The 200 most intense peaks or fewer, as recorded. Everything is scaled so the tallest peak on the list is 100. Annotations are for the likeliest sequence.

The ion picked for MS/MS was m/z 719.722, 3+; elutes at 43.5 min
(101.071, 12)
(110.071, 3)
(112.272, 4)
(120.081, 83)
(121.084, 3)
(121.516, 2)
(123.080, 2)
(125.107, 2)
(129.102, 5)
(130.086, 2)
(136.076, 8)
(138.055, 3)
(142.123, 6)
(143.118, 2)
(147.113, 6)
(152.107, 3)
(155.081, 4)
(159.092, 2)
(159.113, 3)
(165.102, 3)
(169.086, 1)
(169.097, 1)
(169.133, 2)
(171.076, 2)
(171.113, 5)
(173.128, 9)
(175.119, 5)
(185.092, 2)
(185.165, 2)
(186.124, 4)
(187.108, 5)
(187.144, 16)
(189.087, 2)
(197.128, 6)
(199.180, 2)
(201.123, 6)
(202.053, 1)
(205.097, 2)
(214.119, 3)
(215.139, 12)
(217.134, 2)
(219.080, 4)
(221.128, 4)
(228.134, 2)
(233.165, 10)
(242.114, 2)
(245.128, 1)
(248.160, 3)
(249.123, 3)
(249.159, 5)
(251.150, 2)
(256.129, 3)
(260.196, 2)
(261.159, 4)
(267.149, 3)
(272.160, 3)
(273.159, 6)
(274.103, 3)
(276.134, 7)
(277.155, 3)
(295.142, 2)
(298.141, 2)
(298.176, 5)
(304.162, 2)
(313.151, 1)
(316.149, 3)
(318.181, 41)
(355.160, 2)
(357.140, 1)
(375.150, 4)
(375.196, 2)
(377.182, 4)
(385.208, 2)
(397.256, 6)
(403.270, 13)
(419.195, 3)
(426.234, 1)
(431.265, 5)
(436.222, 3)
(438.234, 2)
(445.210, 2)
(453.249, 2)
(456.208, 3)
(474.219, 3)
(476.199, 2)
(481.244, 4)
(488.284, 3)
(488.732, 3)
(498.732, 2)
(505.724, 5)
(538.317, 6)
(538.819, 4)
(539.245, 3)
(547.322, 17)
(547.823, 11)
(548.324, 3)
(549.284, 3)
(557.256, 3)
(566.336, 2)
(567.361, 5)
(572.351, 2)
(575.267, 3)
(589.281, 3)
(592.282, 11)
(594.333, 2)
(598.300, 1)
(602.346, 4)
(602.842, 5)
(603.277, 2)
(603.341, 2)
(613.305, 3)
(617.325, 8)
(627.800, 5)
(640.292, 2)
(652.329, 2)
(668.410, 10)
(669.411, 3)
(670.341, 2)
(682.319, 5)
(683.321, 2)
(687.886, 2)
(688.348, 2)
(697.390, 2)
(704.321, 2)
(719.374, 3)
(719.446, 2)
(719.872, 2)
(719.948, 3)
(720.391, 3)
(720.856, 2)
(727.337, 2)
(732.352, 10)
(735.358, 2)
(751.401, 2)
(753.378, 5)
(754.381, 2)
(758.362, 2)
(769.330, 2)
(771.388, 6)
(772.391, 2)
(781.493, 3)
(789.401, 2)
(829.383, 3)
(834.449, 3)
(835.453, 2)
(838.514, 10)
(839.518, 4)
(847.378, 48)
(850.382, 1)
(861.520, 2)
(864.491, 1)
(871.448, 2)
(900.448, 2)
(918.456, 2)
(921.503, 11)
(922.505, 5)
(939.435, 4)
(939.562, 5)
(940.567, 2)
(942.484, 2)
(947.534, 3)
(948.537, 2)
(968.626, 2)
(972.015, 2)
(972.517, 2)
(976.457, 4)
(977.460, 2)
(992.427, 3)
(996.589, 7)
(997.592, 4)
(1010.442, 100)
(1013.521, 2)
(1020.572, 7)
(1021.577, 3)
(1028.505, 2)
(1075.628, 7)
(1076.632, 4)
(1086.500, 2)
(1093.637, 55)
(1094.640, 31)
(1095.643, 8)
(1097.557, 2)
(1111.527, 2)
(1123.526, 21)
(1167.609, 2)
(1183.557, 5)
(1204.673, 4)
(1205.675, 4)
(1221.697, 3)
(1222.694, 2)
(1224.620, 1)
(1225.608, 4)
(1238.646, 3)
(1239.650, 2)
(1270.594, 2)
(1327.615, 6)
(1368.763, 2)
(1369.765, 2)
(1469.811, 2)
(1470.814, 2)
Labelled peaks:
120.081,imm(F)
1093.637,y(11)
1094.640,y(11) iso1
547.322,y(11)++
187.144,a(2)
215.139,b(2)
101.071,imm(Q)
547.823,y(11)++ iso1
838.514,y(8)
668.410,y(6)
1095.643,y(11) iso2
1075.628,y(11)-H2O
996.589,y(10)
771.388,b(8)-H2O
538.317,y(11)-H2O++
147.113,y(1)
197.128,b(2)-H2O
397.256,y(3)
298.176,b(3)-H2O
567.361,y(5)
602.842,y(12)-NH3++
939.562,y(9)
129.102,y(1)-H2O
1204.673,y(12)-NH3
839.518,y(8) iso1
1076.632,y(11)-H2O iso1
375.150,TSAD internal
997.592,y(10) iso1
377.182,TFQ internal
1205.675,y(12)-NH3 iso1
602.346,y(12)-H2O++
538.819,y(11)-H2O++ iso1
669.411,y(6) iso1
110.071,imm(H)
121.084,imm(F) iso1
548.324,y(11)++ iso2
272.160,TGI internal
256.129,PGT internal
589.281,b(6)
274.103,SAD internal
781.493,y(7)
1221.697,y(12)
316.149,DVT internal
789.401,b(8)
260.196,y(2)
130.086,y(1)-NH3
670.341,b(7)-H2O
772.391,b(8)-H2O iso1
1368.763,y(13)
972.015,y(19)++
1469.811,y(14)
972.517,y(19)++ iso1
603.341,y(12)-NH3++ iso1
940.567,y(9) iso1
1470.814,y(14) iso1
1369.765,y(13) iso1
688.348,b(7)
385.208,b(4)-H2O
918.456,b(9)-H2O
298.141,DVT-H2O internal
1222.694,y(12) iso1
313.151,PGTG internal
426.234,PGTGI internal
Candidates:
  LTTSADVTFQPGTGITGIHLK | 99%
Modifications: none
Chemical formula: C96H157N25O31
Calculated monoisotopic mass: 2156.1477 Da
Share of listed intensity explained: 41%
Bond coverage: 15 of 20
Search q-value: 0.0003
Source protein: Peroxiredoxin (C0Q91_03235, A0A2A2UIA9)
Observed mass: 2156.144 Da

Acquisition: Protein cleavage by trypsin. Mass spectrometer: Orbitrap Exploris 480. Fragmentation method: HCD.